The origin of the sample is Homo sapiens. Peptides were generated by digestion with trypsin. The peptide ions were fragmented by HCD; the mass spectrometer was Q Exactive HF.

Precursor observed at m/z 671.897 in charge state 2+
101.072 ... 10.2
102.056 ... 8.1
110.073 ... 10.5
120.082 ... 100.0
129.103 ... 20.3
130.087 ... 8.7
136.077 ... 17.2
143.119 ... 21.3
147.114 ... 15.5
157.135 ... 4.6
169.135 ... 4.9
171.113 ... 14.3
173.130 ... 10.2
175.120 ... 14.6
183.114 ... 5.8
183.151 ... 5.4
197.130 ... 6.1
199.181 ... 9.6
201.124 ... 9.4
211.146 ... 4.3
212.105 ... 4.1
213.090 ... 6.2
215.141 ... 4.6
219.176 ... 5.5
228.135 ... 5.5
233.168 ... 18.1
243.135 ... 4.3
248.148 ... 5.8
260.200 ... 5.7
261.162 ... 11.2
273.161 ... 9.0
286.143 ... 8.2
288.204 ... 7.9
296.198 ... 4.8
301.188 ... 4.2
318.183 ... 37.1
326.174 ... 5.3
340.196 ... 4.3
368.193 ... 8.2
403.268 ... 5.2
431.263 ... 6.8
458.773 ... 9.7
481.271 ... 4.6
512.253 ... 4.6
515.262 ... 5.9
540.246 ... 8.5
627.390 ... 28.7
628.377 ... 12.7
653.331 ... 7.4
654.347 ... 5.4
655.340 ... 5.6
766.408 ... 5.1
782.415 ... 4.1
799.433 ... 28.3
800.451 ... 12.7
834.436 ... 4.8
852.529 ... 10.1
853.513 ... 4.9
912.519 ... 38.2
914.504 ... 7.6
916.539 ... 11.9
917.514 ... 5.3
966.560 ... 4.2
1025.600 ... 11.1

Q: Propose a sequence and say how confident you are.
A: GLFIID(+57.02)PNGVIK
Probability: 0.90
Not ruled out: nothing close

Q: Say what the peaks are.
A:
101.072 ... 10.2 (?)
102.056 ... 8.1 (?)
110.073 ... 10.5 (?)
120.082 ... 100.0 (immonium F)
129.103 ... 20.3 (y1-H2O)
130.087 ... 8.7 (y1-NH3)
136.077 ... 17.2 (?)
143.119 ... 21.3 (a2)
147.114 ... 15.5 (y1)
157.135 ... 4.6 (?)
169.135 ... 4.9 (?)
171.113 ... 14.3 (b2)
173.130 ... 10.2 (?)
175.120 ... 14.6 (?)
183.114 ... 5.8 (?)
183.151 ... 5.4 (?)
197.130 ... 6.1 (?)
199.181 ... 9.6 (?)
201.124 ... 9.4 (?)
211.146 ... 4.3 (?)
212.105 ... 4.1 (int PN)
213.090 ... 6.2 (?)
215.141 ... 4.6 (?)
219.176 ... 5.5 (?)
228.135 ... 5.5 (?)
233.168 ... 18.1 (int LF-CO)
243.135 ... 4.3 (?)
248.148 ... 5.8 (?)
260.200 ... 5.7 (y2)
261.162 ... 11.2 (int LF)
273.161 ... 9.0 (?)
286.143 ... 8.2 (int ID(+57.02))
288.204 ... 7.9 (?)
296.198 ... 4.8 (?)
301.188 ... 4.2 (?)
318.183 ... 37.1 (b3)
326.174 ... 5.3 (?)
340.196 ... 4.3 (?)
368.193 ... 8.2 (int PNGV)
403.268 ... 5.2 (?)
431.263 ... 6.8 (b4)
458.773 ... 9.7 (?)
481.271 ... 4.6 (?)
512.253 ... 4.6 (?)
515.262 ... 5.9 (?)
540.246 ... 8.5 (?)
627.390 ... 28.7 (y6)
628.377 ... 12.7 (?)
653.331 ... 7.4 (?)
654.347 ... 5.4 (?)
655.340 ... 5.6 (?)
766.408 ... 5.1 (?)
782.415 ... 4.1 (y7-NH3)
799.433 ... 28.3 (y7)
800.451 ... 12.7 (?)
834.436 ... 4.8 (?)
852.529 ... 10.1 (?)
853.513 ... 4.9 (?)
912.519 ... 38.2 (y8)
914.504 ... 7.6 (?)
916.539 ... 11.9 (?)
917.514 ... 5.3 (?)
966.560 ... 4.2 (?)
1025.600 ... 11.1 (y9)

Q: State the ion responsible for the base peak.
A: It is immonium F at m/z 120.082: the immonium ion of phenylalanine.

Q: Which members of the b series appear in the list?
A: b2, b3 and b4.

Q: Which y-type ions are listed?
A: y1, y2, y6, y7, y8 and y9.

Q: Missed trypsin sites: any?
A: None were missed.